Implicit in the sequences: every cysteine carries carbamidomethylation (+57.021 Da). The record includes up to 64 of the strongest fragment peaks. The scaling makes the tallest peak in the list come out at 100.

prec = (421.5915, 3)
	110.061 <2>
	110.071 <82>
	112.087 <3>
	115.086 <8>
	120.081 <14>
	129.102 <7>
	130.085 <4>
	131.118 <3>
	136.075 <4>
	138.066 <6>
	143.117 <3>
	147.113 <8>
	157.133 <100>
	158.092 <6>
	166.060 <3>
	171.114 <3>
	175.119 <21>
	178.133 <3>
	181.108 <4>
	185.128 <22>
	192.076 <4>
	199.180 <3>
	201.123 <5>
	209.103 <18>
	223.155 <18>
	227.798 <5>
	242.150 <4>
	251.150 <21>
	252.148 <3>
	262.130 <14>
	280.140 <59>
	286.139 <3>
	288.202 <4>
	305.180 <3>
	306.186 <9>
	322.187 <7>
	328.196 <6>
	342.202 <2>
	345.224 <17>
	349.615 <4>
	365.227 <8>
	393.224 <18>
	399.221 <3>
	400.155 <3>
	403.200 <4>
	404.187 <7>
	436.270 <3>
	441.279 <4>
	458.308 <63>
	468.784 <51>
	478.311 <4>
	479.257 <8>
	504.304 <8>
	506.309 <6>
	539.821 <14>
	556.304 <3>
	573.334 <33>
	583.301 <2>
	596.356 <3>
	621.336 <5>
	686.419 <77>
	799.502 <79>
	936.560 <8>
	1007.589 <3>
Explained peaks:
m/z 175.119: y1 +R
m/z 288.202: y2 +L
m/z 345.224: y3 +G
m/z 458.308: y4 +L
m/z 573.334: y5 +D
m/z 686.419: y6 +L
m/z 799.502: y7 +L
m/z 936.560: y8 +H
m/z 468.784: y8++
m/z 1007.589: y9 +A
m/z 504.304: y9++
m/z 539.821: y10++ +A
m/z 185.128: b2 +AL
m/z 158.092: y1-NH3
m/z 328.196: y3-NH3
m/z 441.279: y4-NH3
m/z 556.304: y5-NH3
m/z 157.133: a2
m/z 143.117: int LG-CO
m/z 171.114: int LG
m/z 181.108: int AH-CO
m/z 209.103: int AH
m/z 223.155: int HL-CO
m/z 251.150: int HL
m/z 280.140: int AAH
m/z 286.139: int DLG
m/z 322.187: int AHL
m/z 342.202: int LLD
m/z 393.224: int LAAH
m/z 399.221: int LDLG
m/z 479.257: int HLLD
m/z 110.071: imm H
m/z 112.087: imm R-NH3
Proposed sequence: ALAAHLLDLGLR (confidence 0.99)
Modified residues: none | Chemical formula: C57H99N17O15 | Theoretical neutral mass: 1261.7507 Da | Share of listed intensity explained: 83% | Backbone bonds with an ion: 10 of 11 | Protein: Dynein axonemal assembly factor 5 (Dnaaf5, B9EJR8) | Residues: 92-103 | Protein's organism: Mus musculus | Measured neutral mass: 1261.753 Da | Residues whose order the peaks leave open: A1-L2

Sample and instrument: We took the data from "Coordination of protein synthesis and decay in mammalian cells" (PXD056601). Species sampled: Mus musculus. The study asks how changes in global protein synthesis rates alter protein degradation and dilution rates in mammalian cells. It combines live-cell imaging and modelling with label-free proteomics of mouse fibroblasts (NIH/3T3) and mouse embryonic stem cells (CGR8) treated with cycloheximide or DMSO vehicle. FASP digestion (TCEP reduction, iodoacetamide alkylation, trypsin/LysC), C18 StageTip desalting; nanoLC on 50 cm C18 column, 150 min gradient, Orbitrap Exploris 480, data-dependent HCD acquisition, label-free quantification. Proteolysis was carried out with trypsin. Instrument used: Orbitrap Exploris 480. Fragmentation used: HCD.